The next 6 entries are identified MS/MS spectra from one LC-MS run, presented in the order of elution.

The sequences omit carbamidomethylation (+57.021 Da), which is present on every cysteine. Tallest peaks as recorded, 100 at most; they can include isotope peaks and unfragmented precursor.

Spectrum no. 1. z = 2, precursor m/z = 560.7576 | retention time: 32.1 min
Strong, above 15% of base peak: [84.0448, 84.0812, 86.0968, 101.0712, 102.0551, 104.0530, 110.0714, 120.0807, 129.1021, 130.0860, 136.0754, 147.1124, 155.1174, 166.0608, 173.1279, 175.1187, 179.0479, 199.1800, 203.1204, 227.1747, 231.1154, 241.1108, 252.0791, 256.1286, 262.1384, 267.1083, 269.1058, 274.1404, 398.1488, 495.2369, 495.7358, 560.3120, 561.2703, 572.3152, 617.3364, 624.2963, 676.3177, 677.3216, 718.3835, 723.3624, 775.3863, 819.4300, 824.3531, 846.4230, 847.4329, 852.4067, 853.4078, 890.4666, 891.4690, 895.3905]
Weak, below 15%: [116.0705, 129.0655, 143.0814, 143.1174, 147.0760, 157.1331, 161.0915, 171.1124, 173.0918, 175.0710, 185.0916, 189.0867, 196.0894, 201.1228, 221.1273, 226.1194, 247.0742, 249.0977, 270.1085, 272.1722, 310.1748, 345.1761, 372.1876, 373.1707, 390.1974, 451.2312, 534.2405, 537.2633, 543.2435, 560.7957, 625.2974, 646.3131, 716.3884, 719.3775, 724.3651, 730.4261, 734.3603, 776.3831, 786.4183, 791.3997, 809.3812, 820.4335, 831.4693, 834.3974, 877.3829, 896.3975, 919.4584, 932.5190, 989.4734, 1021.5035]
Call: MHEVSFQDK
Probability correct: 99%
Precursor error: -1.1 ppm | Matched intensity: 35%
Explained peaks: imm E-H2O (84.0448); imm K-NH3 (84.0812); imm Q (101.0712); imm E (102.0551); imm M (104.0530); imm H (110.0714); imm F (120.0807); y1-H2O (129.1021); y1-NH3 (130.0860); y1 (147.1124); a2 (241.1108); y2 (262.1384); b2 (269.1058); b2 13C (270.1085); y3-H2O (372.1876); y3-NH3 (373.1707); y3 (390.1974); b3 (398.1488); y8++ (495.2369); y8++ 13C (495.7358); y4 (537.2633); y5 (624.2963); y5 13C (625.2974); y6 (723.3624); y6 13C (724.3651); y7-H2O (834.3974); y7 (852.4067); y7 13C (853.4078); y8 (989.4734)
Probable co-eluting peptide: VMATTGGTNLR [z=2] - y1 (175.1187); b2 (231.1154); y5 (560.3120); b6 (561.2703); y6 (617.3364); y7 (718.3835); y8 (819.4300); y9 (890.4666); y10 (1021.5035)

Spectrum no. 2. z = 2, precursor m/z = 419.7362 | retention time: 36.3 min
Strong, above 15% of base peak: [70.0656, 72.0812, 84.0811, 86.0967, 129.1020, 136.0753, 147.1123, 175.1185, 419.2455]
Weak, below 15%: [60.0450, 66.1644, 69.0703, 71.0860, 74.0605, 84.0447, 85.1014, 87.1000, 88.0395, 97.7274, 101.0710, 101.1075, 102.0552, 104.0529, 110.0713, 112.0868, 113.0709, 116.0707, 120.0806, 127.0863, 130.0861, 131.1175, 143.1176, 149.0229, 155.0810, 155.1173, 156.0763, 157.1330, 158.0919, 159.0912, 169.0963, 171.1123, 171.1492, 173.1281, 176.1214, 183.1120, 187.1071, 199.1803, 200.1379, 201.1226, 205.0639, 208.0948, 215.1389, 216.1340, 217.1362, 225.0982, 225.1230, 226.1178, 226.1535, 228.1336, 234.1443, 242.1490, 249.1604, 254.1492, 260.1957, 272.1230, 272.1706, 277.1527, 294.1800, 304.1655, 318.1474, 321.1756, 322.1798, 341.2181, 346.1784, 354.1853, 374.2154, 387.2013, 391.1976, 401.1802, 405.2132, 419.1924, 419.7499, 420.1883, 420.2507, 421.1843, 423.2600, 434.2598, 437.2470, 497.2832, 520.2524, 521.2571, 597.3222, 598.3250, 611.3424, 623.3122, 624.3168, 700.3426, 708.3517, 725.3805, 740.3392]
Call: LQYLSSK
Probability correct: 99%
Precursor error: -2.1 ppm | Matched intensity: 42%
Explained peaks: imm S (60.0450); imm Q-NH3 (84.0447); imm K-NH3 (84.0811); imm L/I (86.0967); imm L/I 13C (87.1000); imm Q (101.0710); imm K (101.1075); y1-H2O (129.1020); y1-NH3 (130.0861); imm Y (136.0753); y1 (147.1123); y2-H2O (216.1340); b2-NH3 (225.1230); y2 (234.1443); b2 (242.1490); y3 (321.1756); y3 13C (322.1798); y6-H2O++ (354.1853); b3-H2O (387.2013); b3 (405.2132); y4 (434.2598); y5 (597.3222); y5 13C (598.3250); y6-NH3 (708.3517); y6 (725.3805)

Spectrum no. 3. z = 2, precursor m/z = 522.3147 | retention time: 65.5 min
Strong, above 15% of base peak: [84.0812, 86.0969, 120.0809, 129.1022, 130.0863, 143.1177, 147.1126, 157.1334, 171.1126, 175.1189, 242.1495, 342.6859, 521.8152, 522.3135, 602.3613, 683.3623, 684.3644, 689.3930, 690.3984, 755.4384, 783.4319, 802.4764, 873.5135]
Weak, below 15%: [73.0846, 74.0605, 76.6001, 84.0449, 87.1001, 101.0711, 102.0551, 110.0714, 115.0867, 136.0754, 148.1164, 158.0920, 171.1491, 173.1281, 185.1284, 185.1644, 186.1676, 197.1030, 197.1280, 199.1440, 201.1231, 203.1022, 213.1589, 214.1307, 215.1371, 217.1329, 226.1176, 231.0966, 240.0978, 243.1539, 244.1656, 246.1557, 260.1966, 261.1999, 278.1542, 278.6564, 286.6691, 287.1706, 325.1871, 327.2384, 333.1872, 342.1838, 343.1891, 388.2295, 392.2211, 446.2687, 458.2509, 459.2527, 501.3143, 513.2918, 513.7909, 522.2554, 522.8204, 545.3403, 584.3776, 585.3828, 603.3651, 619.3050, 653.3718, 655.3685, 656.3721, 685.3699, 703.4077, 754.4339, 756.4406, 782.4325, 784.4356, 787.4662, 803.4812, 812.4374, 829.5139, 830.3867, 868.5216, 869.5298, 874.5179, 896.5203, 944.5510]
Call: VAAISTIVNR
Probability correct: 99%
Precursor error: +1.3 ppm | Matched intensity: 39%
Explained peaks: imm T (74.0605); imm L/I (86.0969); imm L/I 13C (87.1001); a2 (143.1177); y1-NH3 (158.0920); b2 (171.1126); y1 (175.1189); b3 (242.1495); b3 13C (243.1539); y3 (388.2295); y4 (501.3143); parent++ (522.3135); parent++ 13C (522.8204); y5 (602.3613); y5 13C (603.3651); y6 (689.3930); y6 13C (690.3984); y7 (802.4764); y7 13C (803.4812); y8 (873.5135); y8 13C (874.5179); y9 (944.5510)

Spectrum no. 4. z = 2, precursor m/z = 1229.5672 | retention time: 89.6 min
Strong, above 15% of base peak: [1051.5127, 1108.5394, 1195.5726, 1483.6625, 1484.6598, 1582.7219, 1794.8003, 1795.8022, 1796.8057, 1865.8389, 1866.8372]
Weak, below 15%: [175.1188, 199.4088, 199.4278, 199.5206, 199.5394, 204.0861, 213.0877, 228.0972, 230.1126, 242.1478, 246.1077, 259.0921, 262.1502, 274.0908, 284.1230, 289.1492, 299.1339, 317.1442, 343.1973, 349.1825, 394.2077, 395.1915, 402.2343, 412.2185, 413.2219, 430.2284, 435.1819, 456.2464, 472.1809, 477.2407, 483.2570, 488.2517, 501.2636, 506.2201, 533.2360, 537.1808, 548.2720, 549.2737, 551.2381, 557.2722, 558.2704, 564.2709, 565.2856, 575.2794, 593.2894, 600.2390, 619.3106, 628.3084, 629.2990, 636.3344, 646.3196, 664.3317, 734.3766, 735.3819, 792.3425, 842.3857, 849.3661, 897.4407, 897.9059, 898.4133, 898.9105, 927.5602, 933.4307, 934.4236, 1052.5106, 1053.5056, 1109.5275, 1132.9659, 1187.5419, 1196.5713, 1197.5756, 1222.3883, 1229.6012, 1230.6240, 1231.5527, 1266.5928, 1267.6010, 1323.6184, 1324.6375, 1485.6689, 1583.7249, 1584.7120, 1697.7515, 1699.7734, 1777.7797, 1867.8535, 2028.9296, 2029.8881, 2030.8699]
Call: STGALYAPDVCGASGPGYGISQSSR
Probability correct: 99%
Precursor error: -1.3 ppm | Matched intensity: 77%
Explained peaks: y1 (175.1188); int(PD) (213.0877); b3-H2O (228.0972); int(TGA) (230.1126); int(GAL) (242.1478); b3 (246.1077); y2 (262.1502); int(APD) (284.1230); a4 (289.1492); b4-H2O (299.1339); b4 (317.1442); int(TGAL) (343.1973); y3 (349.1825); a5 (402.2343); b5-H2O (412.2185); b5-H2O 13C (413.2219); b5 (430.2284); int(PDVC) (472.1809); y4 (477.2407); int(PGYGI) (488.2517); y5 (564.2709); b6-H2O (575.2794); b6 (593.2894); int(PDVCGA) (600.2390); a7 (636.3344); b7-H2O (646.3196); b7 (664.3317); y7 (734.3766); y7 13C (735.3819); y8 (897.4407); y18++ (897.9059); y18++ 13C (898.4133); y18++ 13C2 (898.9105); y19++ (933.4307); y10 (1051.5127); y10 13C (1052.5106); y10 13C2 (1053.5056); y11 (1108.5394); y12 (1195.5726); y12 13C (1196.5713); y12 13C2 (1197.5756); y13 (1266.5928); y13 13C (1267.6010); y14 (1323.6184); y15 (1483.6625); y15 13C (1484.6598); y15 13C2 (1485.6689); y16 (1582.7219); y16 13C (1583.7249); y17 (1697.7515); y18-NH3 (1777.7797); y18 (1794.8003); y18 13C (1795.8022); y18 13C2 (1796.8057); y19 (1865.8389); y19 13C (1866.8372); y19 13C2 (1867.8535)

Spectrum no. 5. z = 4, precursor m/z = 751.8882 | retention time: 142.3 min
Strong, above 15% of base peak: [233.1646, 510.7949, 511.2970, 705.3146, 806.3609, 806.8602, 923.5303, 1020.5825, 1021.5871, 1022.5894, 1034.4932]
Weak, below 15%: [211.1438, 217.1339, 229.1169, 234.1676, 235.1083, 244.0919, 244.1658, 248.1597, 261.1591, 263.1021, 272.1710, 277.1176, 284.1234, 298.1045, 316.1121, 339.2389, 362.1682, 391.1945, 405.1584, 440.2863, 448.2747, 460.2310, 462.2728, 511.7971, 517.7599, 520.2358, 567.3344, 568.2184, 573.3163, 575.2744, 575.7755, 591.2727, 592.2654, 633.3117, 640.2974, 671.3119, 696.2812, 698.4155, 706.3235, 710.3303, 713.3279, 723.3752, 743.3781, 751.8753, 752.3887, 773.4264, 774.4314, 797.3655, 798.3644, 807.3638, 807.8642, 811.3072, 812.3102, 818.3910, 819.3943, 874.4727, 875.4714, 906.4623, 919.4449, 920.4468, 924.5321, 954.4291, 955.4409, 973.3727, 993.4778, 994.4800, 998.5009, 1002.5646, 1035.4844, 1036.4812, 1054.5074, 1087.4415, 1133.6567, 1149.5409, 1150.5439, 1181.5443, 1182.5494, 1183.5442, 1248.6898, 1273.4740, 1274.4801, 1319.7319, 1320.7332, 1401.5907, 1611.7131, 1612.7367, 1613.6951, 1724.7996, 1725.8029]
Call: FIPLKPCFYQDFEADIPPQHLSLTK
Probability correct: 90%
Precursor error: +1.1 ppm | Matched intensity: 56%
Explained peaks: int(IP) (211.1438); int(DI) (229.1169); a2 (233.1646); a2 13C (234.1676); int(DF-CO) (235.1083); int(QD) (244.0919); y2 (248.1597); b2 (261.1591); int(DF) (263.1021); int(FE) (277.1176); int(EAD-H2O) (298.1045); int(EAD) (316.1121); int(PLK) (339.2389); int(PCF) (405.1584); y4 (448.2747); int(PPQH) (460.2310); y8++ (462.2728); y9++ (510.7949); y9++ 13C (511.2970); y9++ 13C2 (511.7971); y10++ (567.3344); int(PCFY) (568.2184); int(PPQHL) (573.3163); int(PCFYQ) (696.2812); y6 (698.4155); int(PCFYQD) (811.3072); int(PCFYQD) 13C (812.3102); y8 (923.5303); y8 13C (924.5321); y9-H2O (1002.5646); y9 (1020.5825); y9 13C (1021.5871); y9 13C2 (1022.5894); y10 (1133.6567); y11 (1248.6898); y12 (1319.7319); y12 13C (1320.7332)

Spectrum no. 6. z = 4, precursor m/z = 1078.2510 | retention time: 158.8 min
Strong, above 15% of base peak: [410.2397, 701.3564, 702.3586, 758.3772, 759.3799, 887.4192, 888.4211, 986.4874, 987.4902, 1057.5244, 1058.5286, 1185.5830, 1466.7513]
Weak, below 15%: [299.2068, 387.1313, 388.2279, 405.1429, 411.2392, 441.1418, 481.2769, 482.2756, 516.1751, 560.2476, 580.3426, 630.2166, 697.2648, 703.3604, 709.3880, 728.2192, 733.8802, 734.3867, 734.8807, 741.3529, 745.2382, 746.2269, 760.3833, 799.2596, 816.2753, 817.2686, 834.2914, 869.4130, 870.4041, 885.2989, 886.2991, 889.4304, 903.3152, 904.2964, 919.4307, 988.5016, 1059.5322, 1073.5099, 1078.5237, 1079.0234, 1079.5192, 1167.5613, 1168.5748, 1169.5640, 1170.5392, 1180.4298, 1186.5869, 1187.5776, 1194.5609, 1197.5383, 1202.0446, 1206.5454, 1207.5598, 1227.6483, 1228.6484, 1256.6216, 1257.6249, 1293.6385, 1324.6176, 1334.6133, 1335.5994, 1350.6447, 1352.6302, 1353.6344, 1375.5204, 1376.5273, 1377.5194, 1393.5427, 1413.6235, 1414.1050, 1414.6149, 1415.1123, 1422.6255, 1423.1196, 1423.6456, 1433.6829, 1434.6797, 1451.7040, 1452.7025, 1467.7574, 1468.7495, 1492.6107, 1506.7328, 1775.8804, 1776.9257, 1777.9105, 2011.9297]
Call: EM(ox)QENDASMQNVVFDYLHATAFQGTPLAQAVEGPSENVR
Probability correct: 99%
Precursor error: +1.3 ppm | Matched intensity: 79%
Explained peaks: b3-H2O (387.1313); y3 (388.2279); b3 (405.1429); int(PLAQ) (410.2397); int(PLAQ) 13C (411.2392); int(PLAQA) (481.2769); int(PLAQA) 13C (482.2756); b4-H2O (516.1751); int(PLAQAV) (580.3426); b5-H2O (630.2166); y6 (701.3564); y6 13C (702.3586); y6 13C2 (703.3604); y14++ (733.8802); y14++ 13C (734.3867); y7-NH3 (741.3529); b6-H2O (745.2382); b6-NH3 (746.2269); y7 (758.3772); y7 13C (759.3799); y7 13C2 (760.3833); b7-H2O (816.2753); b7-NH3 (817.2686); b7 (834.2914); y8-H2O (869.4130); y8-NH3 (870.4041); y8 (887.4192); y8 13C (888.4211); y8 13C2 (889.4304); b8-H2O (903.3152); b8-NH3 (904.2964); y9 (986.4874); y9 13C (987.4902); y9 13C2 (988.5016); y10 (1057.5244); y10 13C (1058.5286); y10 13C2 (1059.5322); y11-H2O (1167.5613); b10 (1180.4298); y11 (1185.5830); y11 13C (1186.5869); y12 (1256.6216); y12 13C (1257.6249); b12-H2O (1375.5204); b12-H2O 13C (1376.5273); b12-H2O 13C2 (1377.5194); b12 (1393.5427); b25-H2O++ (1413.6235); b25-NH3++ (1414.1050); b25-NH3++ 13C (1414.6149); b25-NH3++ 13C2 (1415.1123); b25++ (1422.6255); b25++ 13C (1423.1196); y14 (1466.7513); y14 13C (1467.7574); y14 13C2 (1468.7495); b13 (1492.6107)

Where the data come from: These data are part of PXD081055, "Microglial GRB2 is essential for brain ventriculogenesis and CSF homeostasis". The sample under study is from Mus musculus. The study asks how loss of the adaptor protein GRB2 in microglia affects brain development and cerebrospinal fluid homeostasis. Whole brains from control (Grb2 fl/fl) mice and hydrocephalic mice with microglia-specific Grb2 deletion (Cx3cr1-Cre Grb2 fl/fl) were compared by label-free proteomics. Recorded for this sample: material: whole brain; genotype: microglia-specific Grb2 knockout (Cx3cr1-Cre Grb2 fl/fl); health: hydrocephalus. Digestion: trypsin. Precursors were fragmented using HCD; instrument: Q Exactive Plus.